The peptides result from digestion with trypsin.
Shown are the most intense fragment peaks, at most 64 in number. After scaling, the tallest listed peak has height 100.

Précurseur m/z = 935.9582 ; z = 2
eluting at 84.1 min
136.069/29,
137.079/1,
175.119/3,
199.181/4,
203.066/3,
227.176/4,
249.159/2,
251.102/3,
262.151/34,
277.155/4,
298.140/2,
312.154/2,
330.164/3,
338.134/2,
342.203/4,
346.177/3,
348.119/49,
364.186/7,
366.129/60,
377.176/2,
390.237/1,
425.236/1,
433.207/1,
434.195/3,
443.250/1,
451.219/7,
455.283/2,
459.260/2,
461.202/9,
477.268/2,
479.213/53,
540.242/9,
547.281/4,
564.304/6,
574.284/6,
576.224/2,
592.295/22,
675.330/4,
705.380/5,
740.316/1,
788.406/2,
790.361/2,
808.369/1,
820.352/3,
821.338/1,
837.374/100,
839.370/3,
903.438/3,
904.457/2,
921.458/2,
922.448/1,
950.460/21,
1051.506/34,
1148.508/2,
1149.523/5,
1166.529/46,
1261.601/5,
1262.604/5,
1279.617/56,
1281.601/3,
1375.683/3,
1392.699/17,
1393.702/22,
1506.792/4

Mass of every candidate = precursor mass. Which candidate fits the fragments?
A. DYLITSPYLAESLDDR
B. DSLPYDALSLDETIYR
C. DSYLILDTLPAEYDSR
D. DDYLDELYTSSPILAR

C, which is DSYLILDTLPAEYDSR. b and y ions matched to peaks: 1 for A, 2 for B, 17 for C and 1 for D.

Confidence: very high
Fragment annotation:
* 175.119 = y1
* 199.181 = internal LI-CO
* 203.066 = b2
* 227.176 = internal LI
* 249.159 = internal YL-CO
* 251.102 = internal SY
* 262.151 = y2
* 277.155 = internal YL
* 298.140 = internal PAE
* 312.154 = internal LDT-H2O
* 330.164 = internal LDT
* 338.134 = a3
* 342.203 = internal ILD
* 346.177 = internal SYL-H2O
* 348.119 = b3-H2O
* 364.186 = internal SYL
* 366.129 = b3
* 377.176 = y3
* 390.237 = internal YLI
* 443.250 = internal ILDT
* 451.219 = a4
* 455.283 = internal LILD
* 461.202 = b4-H2O
* 477.268 = internal SYLI
* 479.213 = b4
* 540.242 = y4
* 564.304 = a5
* 574.284 = b5-H2O
* 592.295 = b5
* 705.380 = b6
* 740.316 = y6
* 820.352 = y7-NH3
* 837.374 = y7
* 903.438 = b8-H2O
* 921.458 = b8
* 950.460 = y8
* 1051.506 = y9
* 1166.529 = y10
* 1261.601 = y11-H2O
* 1262.604 = y11-H2O iso1
* 1279.617 = y11
* 1375.683 = y12-NH3
* 1392.699 = y12
* 1393.702 = y12 iso1